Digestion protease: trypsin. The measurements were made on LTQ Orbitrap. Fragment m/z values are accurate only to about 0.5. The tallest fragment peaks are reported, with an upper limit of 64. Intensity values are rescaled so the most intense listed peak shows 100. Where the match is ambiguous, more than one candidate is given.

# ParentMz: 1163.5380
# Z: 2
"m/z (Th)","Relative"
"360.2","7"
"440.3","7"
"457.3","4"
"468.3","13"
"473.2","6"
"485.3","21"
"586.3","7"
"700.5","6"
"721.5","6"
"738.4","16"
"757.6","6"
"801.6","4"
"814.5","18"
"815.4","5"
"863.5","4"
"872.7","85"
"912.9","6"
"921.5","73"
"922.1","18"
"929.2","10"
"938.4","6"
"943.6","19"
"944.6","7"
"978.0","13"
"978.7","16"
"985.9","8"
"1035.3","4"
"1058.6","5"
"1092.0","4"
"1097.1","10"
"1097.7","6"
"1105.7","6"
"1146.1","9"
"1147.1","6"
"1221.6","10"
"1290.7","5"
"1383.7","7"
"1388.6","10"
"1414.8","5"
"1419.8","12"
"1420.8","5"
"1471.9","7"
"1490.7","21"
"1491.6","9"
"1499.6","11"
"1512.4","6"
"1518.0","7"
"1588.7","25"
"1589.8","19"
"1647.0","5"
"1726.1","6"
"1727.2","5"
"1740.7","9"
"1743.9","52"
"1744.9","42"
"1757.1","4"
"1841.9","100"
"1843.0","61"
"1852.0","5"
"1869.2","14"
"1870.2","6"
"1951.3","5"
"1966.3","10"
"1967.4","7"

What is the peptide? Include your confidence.
  SGLNIPGVAES[Phospho]YDEGGNLINAR (0.99)

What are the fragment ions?
360.2: y3, 473.2: y4, 586.3: y5, 700.5: y6, 757.6: y7, 814.5: y8, 943.6: y9, 1058.6: y10, 1221.6: y11, 1388.6: y12, 1588.7: y14, 1841.9: y17, 978.0: y18^2, 1035.3: y19^2, 485.3: b5, 738.4: b8, 938.4: b10, 1105.7: b11, 1383.7: b13, 1740.7: b17, 1290.7: y12-98, 1419.8: y13-98, 1499.6: y13-18, 1490.7: y14-98, 1647.0: y16-98, 1743.9: y17-98, 929.2: y18-98^2, 468.3: b5-17, 721.5: b8-17, 1414.8: b14-98, 1471.9: b15-98, 1869.2: b19-98, 457.3: a5, 872.7: y17-98^2 or y16^2, 921.5: y17^2 or b10-17, 815.4: y8 M+1, 944.6: y9 M+1, 1420.8: y13-98 M+1, 1491.6: y14-98 M+1, 1843.0: y17 M+1, 1870.2: b19-98 M+1

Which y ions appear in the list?
y3, y4, y5, y6, y7, y8, y9, y10, y11, y12, y14, y17, y18 and y19.

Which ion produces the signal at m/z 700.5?
m/z 700.5 corresponds to y6, i.e. the last 6 residues (NLINAR), charge 1+.